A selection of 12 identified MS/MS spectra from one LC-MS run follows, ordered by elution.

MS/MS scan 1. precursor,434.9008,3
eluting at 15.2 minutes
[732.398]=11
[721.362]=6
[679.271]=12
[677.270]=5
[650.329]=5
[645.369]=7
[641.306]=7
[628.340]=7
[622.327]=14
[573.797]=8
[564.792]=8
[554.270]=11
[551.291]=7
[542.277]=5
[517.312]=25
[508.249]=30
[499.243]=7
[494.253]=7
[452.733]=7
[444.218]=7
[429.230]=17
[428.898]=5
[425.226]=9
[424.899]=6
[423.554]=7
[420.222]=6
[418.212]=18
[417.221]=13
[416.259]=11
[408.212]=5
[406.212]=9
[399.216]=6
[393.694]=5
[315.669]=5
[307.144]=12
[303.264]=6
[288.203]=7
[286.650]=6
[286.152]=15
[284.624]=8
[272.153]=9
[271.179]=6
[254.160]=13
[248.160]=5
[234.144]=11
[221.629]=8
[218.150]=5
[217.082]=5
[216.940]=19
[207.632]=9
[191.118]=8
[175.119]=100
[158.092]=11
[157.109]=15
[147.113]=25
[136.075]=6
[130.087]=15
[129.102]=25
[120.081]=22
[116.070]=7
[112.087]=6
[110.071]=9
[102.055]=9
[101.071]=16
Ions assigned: 175.119 y1; 508.249 b8(2+); 517.312 y4; 429.230 prec-NH3(3+); 101.071 imm(Q); 286.152 b4(2+); 157.109 b2(2+); 554.270 b4-NH3; 732.398 y6; 158.092 y1-NH3; 416.259 y3; 102.055 imm(E); 425.226 b3-NH3; 564.792 b9(2+); 573.797 y9(2+); 221.629 b3(2+); 499.243 b8-H2O(2+); 628.340 y5-NH3; 641.306 b5-NH3; 444.218 b7(2+); 288.203 y2; 645.369 y5; 112.087 imm(R-NH3); 271.179 y2-NH3; 393.694 b6(2+); 428.898 prec-H2O(3+); 217.082 internal ES
Ranked matches:
1. RREESQTQIR - confident

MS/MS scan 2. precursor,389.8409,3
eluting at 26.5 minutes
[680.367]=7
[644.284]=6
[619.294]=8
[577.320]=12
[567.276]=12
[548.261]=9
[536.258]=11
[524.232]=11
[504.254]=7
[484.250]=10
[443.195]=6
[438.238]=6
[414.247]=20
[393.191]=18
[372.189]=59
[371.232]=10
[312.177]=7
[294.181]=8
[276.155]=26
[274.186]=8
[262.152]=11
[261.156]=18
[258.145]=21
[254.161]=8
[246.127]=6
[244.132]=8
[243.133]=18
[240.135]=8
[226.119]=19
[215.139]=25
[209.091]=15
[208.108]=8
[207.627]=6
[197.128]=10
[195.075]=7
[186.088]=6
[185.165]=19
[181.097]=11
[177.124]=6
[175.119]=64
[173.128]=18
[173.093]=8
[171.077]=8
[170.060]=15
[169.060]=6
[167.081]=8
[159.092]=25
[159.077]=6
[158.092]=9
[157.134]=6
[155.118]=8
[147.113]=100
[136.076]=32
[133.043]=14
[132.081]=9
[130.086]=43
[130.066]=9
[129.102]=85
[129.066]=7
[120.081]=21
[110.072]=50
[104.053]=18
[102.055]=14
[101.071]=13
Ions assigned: 175.119 y1; 104.053 imm(M); 393.191 y3; 133.043 imm(C(cam)); 102.055 imm(E); 262.152 y2; 524.232 y4; 484.250 b4; 158.092 y1-NH3; 254.161 b2; 644.284 b5
Ranked matches:
1. RPTEC(cam)MMSR - probable

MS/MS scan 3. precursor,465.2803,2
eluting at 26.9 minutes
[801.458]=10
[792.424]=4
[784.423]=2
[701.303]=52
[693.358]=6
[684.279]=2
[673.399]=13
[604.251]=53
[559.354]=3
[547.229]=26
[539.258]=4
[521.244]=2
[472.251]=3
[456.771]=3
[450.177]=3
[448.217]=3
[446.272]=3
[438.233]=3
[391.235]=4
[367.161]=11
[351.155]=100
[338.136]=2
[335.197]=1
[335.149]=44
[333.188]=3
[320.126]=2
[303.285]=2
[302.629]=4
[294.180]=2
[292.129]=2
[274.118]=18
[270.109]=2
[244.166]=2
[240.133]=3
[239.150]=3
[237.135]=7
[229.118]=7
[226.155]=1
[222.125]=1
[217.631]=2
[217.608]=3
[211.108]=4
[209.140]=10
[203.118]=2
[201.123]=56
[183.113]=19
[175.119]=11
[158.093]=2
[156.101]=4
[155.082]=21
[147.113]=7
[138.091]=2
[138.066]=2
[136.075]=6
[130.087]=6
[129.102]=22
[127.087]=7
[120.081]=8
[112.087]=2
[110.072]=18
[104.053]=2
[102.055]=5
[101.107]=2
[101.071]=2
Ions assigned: 673.399 y6; 175.119 y1; 801.458 y7; 456.771 prec-NH3(2+); 446.272 y4; 559.354 y5; 240.133 b2-NH3; 239.150 b2-H2O; 333.188 y3; 158.093 y1-NH3; 101.071 imm(Q); 101.107 a1; 112.087 imm(R-NH3)
Ranked matches:
1. KQNLLASR - probable
Further peaks fit a co-eluting peptide: EVPGPDC(cam)R (2+, m/z 465.21): 229.118 b2; 335.149 y2; 450.177 y3; 547.229 y4; 604.251 y5; 701.303 y6

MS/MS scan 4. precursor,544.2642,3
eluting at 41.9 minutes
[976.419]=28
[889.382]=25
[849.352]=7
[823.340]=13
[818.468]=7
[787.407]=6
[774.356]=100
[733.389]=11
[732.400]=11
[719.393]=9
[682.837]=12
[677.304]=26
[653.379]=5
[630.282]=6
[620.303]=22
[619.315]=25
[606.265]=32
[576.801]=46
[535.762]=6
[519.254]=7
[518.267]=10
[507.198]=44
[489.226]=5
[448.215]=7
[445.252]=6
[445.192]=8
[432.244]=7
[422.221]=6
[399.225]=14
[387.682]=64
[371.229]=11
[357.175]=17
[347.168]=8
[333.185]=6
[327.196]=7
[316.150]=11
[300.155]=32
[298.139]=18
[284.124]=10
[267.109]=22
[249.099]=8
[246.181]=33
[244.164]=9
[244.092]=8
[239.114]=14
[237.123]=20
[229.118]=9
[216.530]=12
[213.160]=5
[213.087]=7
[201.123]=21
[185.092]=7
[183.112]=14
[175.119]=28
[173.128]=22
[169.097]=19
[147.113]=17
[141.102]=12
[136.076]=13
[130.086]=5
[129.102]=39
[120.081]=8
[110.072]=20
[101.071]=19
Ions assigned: 576.801 y10(2+); 175.119 y1; 267.109 b2; 110.072 imm(H); 239.114 a2; 682.837 y12(2+); 249.099 b2-H2O; 849.352 b7; 327.196 y6(2+); 653.379 y6
Ranked matches:
1. HEPDPC(cam)LEPAPGRR - probable
Further peaks fit a co-eluting peptide: LSDPAVC(cam)GDR (2+, m/z 545.25): 201.123 b2; 316.150 b3; 347.168 y3; 507.198 y4; 606.265 y5; 677.304 y6; 774.356 y7; 889.382 y8; 976.419 y9

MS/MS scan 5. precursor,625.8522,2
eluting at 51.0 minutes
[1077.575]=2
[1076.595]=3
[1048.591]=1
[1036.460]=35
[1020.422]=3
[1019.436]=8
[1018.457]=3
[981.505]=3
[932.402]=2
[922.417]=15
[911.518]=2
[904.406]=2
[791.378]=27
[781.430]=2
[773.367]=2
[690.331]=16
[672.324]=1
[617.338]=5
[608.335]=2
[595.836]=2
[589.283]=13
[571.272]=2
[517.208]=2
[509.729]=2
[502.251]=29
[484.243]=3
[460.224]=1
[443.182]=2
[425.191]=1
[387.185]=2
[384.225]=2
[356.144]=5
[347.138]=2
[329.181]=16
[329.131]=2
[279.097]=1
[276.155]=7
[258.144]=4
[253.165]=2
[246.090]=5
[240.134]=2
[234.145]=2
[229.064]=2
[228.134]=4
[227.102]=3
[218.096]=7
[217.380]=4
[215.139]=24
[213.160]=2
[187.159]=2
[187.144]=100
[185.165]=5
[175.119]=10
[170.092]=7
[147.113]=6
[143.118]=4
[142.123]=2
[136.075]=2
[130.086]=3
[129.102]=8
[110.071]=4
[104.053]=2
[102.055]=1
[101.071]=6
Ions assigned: 175.119 y1; 617.338 prec-NH3(2+); 110.071 imm(H); 981.505 y8; 1076.595 b9; 253.165 b2-NH3; 781.430 y6; 1048.591 a9; 102.055 imm(E)
Ranked matches:
1. LRAEIENLHR - probable
Further peaks fit a co-eluting peptide: TLNMTTSPEEK (2+, m/z 625.80): 147.113 y1; 215.139 b2; 276.155 y2; 329.181 b3; 460.224 b4; 502.251 y4; 589.283 y5; 690.331 y6; 791.378 y7; 922.417 y8; 1036.460 y9

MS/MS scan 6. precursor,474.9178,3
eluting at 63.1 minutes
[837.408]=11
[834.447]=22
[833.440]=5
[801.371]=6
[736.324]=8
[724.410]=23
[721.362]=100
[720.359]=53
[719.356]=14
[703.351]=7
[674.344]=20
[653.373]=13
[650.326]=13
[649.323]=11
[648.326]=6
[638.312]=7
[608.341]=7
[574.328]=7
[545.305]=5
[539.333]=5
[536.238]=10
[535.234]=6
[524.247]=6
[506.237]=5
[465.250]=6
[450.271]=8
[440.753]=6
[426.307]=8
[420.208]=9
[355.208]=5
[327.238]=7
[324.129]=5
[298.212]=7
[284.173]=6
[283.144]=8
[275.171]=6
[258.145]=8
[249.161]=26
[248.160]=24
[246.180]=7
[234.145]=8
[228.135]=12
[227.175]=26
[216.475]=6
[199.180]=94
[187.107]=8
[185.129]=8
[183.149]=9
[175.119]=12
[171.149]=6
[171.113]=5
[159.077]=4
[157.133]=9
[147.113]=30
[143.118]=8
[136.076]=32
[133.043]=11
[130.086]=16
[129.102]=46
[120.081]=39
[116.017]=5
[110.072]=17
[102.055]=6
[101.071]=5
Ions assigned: 129.102 y1-H2O; 120.081 imm(F); 147.113 y1; 130.086 y1-NH3; 837.408 y8; 133.043 imm(C(cam)); 426.307 b4; 450.271 y4; 327.238 b3; 608.341 y6; 246.180 y2
Ranked matches:
1. KVVVC(cam)DNGTGFVK - probable

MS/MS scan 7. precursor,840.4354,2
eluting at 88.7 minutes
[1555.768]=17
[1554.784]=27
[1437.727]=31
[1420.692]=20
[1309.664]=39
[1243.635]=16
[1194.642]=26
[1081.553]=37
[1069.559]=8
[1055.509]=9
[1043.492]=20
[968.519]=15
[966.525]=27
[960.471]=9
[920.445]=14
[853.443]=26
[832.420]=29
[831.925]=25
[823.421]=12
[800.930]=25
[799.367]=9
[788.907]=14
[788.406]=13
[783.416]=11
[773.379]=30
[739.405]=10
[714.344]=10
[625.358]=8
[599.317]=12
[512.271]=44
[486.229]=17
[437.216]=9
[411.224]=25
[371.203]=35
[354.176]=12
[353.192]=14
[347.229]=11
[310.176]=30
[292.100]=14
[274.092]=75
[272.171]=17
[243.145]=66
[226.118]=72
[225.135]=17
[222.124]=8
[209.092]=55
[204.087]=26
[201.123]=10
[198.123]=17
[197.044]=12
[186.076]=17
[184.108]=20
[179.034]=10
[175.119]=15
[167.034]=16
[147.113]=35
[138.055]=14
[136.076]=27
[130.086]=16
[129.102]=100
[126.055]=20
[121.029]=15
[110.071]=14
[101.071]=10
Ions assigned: 129.102 y1-H2O; 226.118 b2-NH3; 243.145 b2; 512.271 y4; 1309.664 y11; 1081.553 y9; 371.203 b3; 147.113 y1; 1437.727 y12; 310.176 y2; 832.420 prec-NH3(2+) isotope; 966.525 y8; 136.076 imm(Y); 853.443 y7; 1194.642 y10; 831.925 prec-NH3(2+); 411.224 y3; 1420.692 y12-NH3; 486.229 b4; 225.135 b2-H2O; 130.086 y1-NH3; 353.192 b3-H2O; 354.176 b3-NH3; 599.317 b5; 783.416 y13(2+); 714.344 b6; 739.405 y6; 101.071 imm(Q); 1055.509 b9; 625.358 y5
Ranked matches:
1. NKQDLDINNITTYK - confident

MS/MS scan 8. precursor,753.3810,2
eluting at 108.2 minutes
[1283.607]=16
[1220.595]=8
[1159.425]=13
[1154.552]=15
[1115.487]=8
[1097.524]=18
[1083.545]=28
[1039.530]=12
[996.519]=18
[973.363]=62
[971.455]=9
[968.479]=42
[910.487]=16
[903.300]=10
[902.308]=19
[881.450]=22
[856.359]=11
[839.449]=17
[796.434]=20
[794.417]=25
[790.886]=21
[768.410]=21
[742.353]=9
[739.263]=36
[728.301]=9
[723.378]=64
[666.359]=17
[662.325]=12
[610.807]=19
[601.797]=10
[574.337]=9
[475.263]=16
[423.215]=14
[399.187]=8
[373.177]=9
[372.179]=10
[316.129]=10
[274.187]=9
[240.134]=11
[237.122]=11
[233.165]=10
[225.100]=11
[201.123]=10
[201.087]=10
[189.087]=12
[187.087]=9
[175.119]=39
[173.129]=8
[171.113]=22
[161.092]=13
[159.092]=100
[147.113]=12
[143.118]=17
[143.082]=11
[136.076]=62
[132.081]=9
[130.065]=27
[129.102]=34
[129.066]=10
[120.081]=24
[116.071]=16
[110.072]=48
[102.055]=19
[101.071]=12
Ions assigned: 159.092 imm(W); 136.076 imm(Y); 110.072 imm(H); 175.119 y1; 1083.545 y9; 120.081 imm(F); 796.434 y6; 102.055 imm(E); 610.807 y10(2+); 996.519 y8; 423.215 b3; 601.797 y10-H2O(2+); 399.187 internal AEPT; 1220.595 y10
Ranked matches:
1. WVHSAEPTYFLR - probable
Further peaks fit a co-eluting peptide: STPTAEAEEAGIGDTPSLEDEAAGHVTQAR (4+, m/z 753.35): 189.087 b2; 475.263 y4; 768.410 y7; 839.449 y8; 910.487 y9; 1039.530 y10; 1154.552 y11

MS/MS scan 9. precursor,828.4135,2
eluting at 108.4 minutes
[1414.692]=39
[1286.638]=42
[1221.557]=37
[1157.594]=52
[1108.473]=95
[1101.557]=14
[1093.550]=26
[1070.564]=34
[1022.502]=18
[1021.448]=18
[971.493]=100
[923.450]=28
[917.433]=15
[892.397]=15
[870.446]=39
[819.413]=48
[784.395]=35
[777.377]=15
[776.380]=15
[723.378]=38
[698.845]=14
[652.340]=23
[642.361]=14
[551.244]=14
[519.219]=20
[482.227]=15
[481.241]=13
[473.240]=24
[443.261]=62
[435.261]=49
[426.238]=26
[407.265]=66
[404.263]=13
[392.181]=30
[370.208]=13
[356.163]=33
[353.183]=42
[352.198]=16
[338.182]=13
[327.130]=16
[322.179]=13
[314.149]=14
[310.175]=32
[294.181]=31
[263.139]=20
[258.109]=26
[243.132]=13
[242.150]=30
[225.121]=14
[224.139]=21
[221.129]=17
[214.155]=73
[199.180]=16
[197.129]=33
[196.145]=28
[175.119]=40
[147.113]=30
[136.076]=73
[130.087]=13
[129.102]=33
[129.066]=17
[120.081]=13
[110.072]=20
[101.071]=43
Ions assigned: 1108.473 y9; 407.265 a4; 435.261 b4; 819.413 prec-H2O(2+); 101.071 imm(Q); 175.119 y1; 1221.557 y10; 294.181 a3; 1021.448 y8; 777.377 y6; 892.397 y7; 404.263 y3; 322.179 b3
Ranked matches:
1. (pyro)-QPLLLSEDEEDTKR - confident

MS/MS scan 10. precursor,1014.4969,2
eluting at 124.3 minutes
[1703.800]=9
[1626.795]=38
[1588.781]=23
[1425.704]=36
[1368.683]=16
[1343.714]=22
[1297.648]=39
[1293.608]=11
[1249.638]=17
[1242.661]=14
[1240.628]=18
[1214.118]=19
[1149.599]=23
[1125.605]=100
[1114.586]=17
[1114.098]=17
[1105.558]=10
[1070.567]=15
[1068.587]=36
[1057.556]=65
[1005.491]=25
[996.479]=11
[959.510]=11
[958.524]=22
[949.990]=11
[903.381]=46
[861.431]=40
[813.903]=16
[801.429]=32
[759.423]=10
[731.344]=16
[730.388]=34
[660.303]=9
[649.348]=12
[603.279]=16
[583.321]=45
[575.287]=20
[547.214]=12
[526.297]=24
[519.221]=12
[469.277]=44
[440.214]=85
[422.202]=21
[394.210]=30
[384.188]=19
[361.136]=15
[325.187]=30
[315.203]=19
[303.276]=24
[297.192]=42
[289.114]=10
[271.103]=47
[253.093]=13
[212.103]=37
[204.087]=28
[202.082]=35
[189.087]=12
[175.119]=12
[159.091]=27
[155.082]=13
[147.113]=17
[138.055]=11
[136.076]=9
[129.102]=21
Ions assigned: 1125.605 y13; 440.214 b5; 903.381 b10; 583.321 y7; 469.277 y5; 297.192 y3-H2O; 1297.648 y15; 212.103 b3; 1068.587 y12; 1425.704 y17; 730.388 y8; 801.429 y9; 325.187 b4; 1005.491 prec-H2O(2+); 526.297 y6; 1588.781 y18; 129.102 y1-H2O; 422.202 b5-H2O; 575.287 a6; 315.203 y3; 1240.628 y14; 147.113 y1; 603.279 b6; 731.344 b8; 1368.683 y16; 155.082 b2; 660.303 b7; 136.076 imm(Y); 1703.800 y19
Ranked matches:
1. PGGLDYGAGDGPGLAFGGPGPAK - probable

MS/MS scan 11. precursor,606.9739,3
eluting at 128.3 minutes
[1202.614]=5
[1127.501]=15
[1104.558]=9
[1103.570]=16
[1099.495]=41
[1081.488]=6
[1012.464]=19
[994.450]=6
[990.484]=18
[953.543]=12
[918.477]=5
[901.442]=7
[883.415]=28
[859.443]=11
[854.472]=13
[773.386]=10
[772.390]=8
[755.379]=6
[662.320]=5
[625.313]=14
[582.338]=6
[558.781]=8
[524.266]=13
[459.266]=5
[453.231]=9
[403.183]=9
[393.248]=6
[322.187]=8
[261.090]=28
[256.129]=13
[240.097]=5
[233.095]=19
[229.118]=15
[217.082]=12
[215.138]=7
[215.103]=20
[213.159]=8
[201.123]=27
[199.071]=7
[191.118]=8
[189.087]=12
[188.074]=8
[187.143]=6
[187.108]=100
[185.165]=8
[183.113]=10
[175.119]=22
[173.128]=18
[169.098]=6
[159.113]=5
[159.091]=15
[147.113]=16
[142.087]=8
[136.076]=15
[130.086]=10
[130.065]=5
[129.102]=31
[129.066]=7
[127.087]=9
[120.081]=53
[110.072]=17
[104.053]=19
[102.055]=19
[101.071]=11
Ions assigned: 187.108 a2; 129.102 y1-H2O; 215.103 b2; 104.053 imm(M); 102.055 imm(E); 990.484 y8; 110.072 imm(H); 1103.570 y9; 147.113 y1; 136.076 imm(Y); 859.443 y7; 101.071 imm(Q); 130.086 y1-NH3; 403.183 internal SSVE; 582.338 y5; 159.113 y3(2+)
Ranked matches:
1. DVSSVEVLMNYHQGLK - confident

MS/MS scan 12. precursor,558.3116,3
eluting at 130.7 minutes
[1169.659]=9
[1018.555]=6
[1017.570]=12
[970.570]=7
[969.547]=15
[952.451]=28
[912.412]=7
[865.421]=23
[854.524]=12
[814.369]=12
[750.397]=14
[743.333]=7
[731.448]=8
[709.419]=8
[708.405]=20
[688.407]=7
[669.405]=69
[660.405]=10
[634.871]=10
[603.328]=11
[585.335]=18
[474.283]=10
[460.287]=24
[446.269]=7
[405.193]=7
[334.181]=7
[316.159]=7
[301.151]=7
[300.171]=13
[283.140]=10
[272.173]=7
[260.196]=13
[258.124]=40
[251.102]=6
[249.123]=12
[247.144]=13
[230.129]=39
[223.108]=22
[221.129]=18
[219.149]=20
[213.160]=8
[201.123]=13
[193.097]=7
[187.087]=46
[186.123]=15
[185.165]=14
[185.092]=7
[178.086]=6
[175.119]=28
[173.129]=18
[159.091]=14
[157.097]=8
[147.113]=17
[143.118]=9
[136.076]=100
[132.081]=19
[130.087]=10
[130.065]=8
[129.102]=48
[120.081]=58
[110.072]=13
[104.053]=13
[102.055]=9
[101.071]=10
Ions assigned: 669.405 y6; 120.081 imm(F); 258.124 b2; 230.129 a2; 175.119 y1; 708.405 y13(2+); 585.335 y11(2+); 969.547 y9; 159.091 imm(W); 854.524 y8; 634.871 y12(2+); 101.071 imm(Q); 1169.659 y11; 405.193 b3; 301.151 internal DGK
Ranked matches:
1. AWFVSLDGKPVAQVR - confident
Further peaks fit a co-eluting peptide: YSDFEWLR (2+, m/z 558.26): 251.102 b2; 474.283 y3; 603.328 y4; 750.397 y5; 865.421 y6; 952.451 y7

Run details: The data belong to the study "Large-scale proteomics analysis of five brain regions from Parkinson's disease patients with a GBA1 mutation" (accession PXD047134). The sample material stems from Homo sapiens. The sample: material: brain tissue; clinical group: idiopathic Parkinson's disease. The enzyme used for digestion was trypsin. The measurements used Q Exactive HF as the mass spectrometer and HCD for fragmentation.